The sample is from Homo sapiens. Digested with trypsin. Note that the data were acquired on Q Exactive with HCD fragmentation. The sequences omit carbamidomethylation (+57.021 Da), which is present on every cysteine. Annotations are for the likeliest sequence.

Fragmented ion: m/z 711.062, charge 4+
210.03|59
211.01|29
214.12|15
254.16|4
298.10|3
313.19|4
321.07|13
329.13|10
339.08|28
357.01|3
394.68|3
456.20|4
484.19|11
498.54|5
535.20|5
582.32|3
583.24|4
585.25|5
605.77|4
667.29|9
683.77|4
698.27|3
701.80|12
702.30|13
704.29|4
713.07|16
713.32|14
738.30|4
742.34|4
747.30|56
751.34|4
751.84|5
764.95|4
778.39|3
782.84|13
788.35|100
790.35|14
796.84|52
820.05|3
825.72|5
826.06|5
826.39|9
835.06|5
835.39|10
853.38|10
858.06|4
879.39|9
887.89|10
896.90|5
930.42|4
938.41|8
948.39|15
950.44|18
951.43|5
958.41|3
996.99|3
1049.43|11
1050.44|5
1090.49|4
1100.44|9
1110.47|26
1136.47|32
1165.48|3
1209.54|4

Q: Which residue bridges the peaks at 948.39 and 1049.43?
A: Subtraction gives 101.04, which matches the residue mass of threonine (T) (101.05).

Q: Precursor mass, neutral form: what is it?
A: With 1.00728 as the proton mass, (m/z − 1.00728) × 4 = 2840.219 Da.

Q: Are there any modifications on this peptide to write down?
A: Negative.

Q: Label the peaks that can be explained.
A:
mz,ion
339.08,y2
535.20,y4
788.35,y6
394.68,y6++
948.39,y7
1049.43,y8
1136.47,y9
790.35,y13++
484.19,b4
585.25,b5
1165.48,b9
583.24,b9++
667.29,b11++
747.30,b12++
498.54,b12+++
796.84,b13++
853.38,b14++
896.90,b15++
835.06,b21+++
321.07,y2-H2O
329.13,b3-H2O
738.30,b12-H2O++
887.89,b15-H2O++
938.41,b16-H2O++
456.20,a4
254.16,int RP
298.10,int CH
835.39,b21+++ iso1

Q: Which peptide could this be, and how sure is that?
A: VSCHTTCYRPACVISTCPRPVCC
Probability correct: 99%
Not ruled out: none

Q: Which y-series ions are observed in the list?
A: y2, y4, y6, y7, y8, y9 and y13.

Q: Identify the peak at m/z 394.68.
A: The annotation at m/z 394.68 is y6++, which stands for the last 6 residues (PRPVCC), charge 2+.

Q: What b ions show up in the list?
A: b4, b5, b9, b11, b12, b13, b14, b15 and b21.

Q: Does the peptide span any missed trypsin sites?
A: No site was missed.